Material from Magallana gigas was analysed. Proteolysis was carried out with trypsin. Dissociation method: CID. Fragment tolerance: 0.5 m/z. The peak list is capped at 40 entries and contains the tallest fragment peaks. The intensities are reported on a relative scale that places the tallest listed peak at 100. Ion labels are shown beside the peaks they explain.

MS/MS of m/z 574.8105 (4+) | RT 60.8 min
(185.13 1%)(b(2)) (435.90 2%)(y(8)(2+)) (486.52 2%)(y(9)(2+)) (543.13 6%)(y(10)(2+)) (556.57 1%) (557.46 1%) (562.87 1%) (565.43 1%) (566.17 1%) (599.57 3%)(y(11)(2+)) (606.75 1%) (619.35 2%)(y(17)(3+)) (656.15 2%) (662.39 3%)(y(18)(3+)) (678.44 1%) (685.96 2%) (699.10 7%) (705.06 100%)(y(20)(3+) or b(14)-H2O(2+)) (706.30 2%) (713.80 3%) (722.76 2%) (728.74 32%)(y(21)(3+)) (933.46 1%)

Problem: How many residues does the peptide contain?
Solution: Peptide length = 22 residues.

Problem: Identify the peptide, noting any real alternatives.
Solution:
#1 IAGAESLTKDLLLTGHEDGTVR - firm, 99%

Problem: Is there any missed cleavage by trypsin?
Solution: Uncut after K9; total 1.